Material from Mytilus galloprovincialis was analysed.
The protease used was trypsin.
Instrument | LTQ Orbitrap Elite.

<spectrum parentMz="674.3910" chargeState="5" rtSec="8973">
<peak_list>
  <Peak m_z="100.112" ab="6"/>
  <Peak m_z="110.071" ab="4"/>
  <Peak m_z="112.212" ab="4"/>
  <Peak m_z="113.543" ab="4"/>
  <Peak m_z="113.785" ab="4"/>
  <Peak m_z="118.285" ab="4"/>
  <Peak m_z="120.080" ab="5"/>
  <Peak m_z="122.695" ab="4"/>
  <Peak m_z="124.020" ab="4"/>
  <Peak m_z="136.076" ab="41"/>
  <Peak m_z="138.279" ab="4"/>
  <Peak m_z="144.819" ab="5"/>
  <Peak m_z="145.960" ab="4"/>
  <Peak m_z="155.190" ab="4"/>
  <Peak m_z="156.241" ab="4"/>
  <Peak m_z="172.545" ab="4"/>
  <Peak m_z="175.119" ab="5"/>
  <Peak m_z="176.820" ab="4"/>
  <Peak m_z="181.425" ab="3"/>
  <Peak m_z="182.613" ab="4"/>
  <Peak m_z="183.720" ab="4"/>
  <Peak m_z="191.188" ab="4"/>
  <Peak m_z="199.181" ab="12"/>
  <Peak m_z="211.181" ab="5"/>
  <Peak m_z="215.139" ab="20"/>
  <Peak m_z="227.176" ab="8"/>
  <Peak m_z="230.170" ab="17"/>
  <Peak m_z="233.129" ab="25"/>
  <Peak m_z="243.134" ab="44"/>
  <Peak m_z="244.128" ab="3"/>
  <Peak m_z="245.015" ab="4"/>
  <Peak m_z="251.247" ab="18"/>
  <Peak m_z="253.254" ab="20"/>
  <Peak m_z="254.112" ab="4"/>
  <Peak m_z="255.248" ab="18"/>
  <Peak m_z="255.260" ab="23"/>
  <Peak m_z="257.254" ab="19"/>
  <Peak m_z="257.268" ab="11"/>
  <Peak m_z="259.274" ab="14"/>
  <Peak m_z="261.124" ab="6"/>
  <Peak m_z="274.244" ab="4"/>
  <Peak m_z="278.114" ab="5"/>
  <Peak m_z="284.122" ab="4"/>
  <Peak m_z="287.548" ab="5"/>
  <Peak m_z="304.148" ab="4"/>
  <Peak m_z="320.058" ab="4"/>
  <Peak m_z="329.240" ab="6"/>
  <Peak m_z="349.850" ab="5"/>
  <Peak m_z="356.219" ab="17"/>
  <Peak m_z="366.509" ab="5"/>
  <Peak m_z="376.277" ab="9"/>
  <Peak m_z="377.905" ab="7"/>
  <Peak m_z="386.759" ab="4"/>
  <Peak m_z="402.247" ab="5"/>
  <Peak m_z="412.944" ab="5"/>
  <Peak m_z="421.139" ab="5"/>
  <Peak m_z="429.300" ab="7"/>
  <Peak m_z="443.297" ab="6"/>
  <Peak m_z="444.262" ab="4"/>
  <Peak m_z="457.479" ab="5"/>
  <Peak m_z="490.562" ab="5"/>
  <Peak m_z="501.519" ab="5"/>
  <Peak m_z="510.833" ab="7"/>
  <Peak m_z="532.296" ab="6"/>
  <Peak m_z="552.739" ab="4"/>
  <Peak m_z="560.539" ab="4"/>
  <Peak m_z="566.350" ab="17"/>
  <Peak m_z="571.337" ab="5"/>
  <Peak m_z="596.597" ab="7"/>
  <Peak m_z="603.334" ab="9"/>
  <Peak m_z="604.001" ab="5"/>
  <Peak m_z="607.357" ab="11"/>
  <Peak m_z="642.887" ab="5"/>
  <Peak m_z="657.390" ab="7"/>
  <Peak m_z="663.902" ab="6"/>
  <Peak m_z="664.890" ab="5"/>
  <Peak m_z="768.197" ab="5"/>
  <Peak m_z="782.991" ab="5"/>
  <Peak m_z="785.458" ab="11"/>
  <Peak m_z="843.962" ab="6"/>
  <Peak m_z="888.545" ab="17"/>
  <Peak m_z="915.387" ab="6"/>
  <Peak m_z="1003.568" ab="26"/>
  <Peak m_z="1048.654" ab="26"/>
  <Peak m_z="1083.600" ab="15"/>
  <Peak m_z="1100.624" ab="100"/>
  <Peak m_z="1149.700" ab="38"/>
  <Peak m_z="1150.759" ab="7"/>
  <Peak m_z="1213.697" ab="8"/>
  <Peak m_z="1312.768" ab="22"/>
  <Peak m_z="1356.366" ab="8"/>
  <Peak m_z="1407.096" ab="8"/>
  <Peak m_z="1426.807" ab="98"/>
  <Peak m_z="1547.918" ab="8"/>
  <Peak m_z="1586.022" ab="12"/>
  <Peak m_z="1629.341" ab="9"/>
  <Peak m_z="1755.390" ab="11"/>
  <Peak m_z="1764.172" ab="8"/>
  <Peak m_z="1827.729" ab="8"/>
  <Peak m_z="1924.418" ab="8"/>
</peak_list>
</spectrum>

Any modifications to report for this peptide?
The answer is yes: a TMT 6/10/11-plex tag on the N-terminus, a TMT 6/10/11-plex tag on K1, deamidation on N17 and a TMT 6/10/11-plex tag on K18.

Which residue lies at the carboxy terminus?
Arginine [R].

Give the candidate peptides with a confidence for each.
(+229.16)-K(+229.16)GQLYTYNPYIEIIIPN(+0.98)K(+229.16)ENIR [98%]

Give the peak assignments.
136.076,immonium Y
175.119,y1+
199.181,int II-CO
215.139,int IE-CO
227.176,int II
230.170,intact tag
233.129,int PY-CO
243.134,int IE
261.124,int PY
278.114,int YN
356.219,int IEI
386.759,b3++
402.247,y3+
443.297,b4++
566.350,b6-H2O++
607.357,y8++
663.902,y9++
843.962,b10++
888.545,y5+
1003.568,y6+
1048.654,b5+
1083.600,y7-NH3+
1100.624,y7+
1149.700,b6+
1213.697,y8+
1312.768,b7+
1426.807,b8+